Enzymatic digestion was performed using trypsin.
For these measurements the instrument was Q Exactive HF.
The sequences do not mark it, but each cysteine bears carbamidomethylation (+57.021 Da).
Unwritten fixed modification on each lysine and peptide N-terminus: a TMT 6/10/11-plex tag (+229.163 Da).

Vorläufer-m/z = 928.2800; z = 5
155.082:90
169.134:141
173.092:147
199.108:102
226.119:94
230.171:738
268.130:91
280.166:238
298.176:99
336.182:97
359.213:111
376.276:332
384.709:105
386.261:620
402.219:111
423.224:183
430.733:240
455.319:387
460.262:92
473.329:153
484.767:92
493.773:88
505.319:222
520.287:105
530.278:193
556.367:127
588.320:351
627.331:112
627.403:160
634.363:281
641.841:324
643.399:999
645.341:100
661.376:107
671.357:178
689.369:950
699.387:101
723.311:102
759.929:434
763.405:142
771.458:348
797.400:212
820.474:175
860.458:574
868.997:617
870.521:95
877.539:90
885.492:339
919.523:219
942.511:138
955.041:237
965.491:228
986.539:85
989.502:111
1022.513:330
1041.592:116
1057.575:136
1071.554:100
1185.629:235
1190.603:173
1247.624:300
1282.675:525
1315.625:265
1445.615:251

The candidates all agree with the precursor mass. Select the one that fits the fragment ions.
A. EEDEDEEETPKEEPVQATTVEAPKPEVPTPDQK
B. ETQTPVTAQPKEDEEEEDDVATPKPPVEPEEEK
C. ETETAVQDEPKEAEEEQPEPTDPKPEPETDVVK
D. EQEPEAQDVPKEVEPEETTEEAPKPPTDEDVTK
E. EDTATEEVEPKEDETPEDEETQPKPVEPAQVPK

B: ETQTPVTAQPKEDEEEEDDVATPKPPVEPEEEK.

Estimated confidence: very strong
Ions assigned:
- 689.369: b_4
- 230.171: tag ion
- 868.997: y_11^2
- 860.458: y_5
- 1282.675: b_10
- 455.319: int. PK
- 588.320: b_3
- 885.492: b_6
- 376.276: y_1
- 641.841: y_9^2
- 634.363: y_3
- 1315.625: b_19^2
- 430.733: y_5^2
- 280.166: int. TPV-H2O
- 955.041: y_13^2
- 1185.629: b_9
- 505.319: y_2
- 919.523: y_12^2
- 423.224: int. PPVE
- 671.357: b_4-H2O
- 820.474: b_11^2
- 627.403: int. ATPK
- 173.092: int. TA
- 763.405: y_4
- 942.511: b_13^2
- 1057.575: b_8
- 556.367: int. TPK
- 989.502: y_6
- 359.213: b_1
- 661.376: a_4
- 199.108: int. TP
- 699.387: int. PKED
- 1071.554: b_15^2
- 298.176: int. TPV
- 226.119: int. QP
- 460.262: b_2
- 877.539: int. PKPPVE
- 155.082: int. TA-H2O
- 986.539: b_7